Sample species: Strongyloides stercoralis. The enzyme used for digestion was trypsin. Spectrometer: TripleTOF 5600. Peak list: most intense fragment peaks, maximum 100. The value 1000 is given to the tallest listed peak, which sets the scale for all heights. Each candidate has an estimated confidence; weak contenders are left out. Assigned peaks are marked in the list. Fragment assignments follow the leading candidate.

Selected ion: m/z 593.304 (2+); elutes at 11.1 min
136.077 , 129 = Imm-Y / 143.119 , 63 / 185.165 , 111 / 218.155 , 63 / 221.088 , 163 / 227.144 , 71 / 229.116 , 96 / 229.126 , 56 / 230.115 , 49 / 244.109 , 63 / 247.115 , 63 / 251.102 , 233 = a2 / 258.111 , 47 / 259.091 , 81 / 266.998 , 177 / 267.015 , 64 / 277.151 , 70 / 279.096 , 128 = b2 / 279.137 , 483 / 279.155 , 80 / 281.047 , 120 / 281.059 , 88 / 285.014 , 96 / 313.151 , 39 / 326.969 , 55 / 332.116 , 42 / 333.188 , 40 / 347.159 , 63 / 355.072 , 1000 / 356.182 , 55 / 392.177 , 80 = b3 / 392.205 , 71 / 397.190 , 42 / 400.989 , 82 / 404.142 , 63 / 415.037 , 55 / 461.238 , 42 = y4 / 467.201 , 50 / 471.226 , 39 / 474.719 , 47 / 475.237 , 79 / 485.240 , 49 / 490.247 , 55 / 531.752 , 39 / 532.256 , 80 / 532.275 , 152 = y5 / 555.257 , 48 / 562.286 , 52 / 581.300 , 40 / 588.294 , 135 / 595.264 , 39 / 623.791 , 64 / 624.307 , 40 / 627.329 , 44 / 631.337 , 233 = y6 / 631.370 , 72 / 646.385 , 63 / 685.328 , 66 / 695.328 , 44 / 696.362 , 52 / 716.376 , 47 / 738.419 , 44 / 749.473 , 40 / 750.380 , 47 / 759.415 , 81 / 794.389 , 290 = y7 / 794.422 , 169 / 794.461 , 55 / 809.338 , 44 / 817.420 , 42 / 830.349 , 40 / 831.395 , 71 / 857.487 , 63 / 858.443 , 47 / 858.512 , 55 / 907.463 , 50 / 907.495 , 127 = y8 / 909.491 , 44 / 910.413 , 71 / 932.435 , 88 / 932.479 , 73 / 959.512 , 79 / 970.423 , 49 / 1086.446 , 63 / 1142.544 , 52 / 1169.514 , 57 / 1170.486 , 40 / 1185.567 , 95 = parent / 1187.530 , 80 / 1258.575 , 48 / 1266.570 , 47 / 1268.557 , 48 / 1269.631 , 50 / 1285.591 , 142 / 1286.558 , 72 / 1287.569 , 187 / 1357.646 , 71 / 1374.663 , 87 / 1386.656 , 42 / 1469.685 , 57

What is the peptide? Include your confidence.
DYLYVAQDAK
P(correct): 90%

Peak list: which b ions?
b2 and b3.

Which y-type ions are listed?
y4, y5, y6, y7 and y8.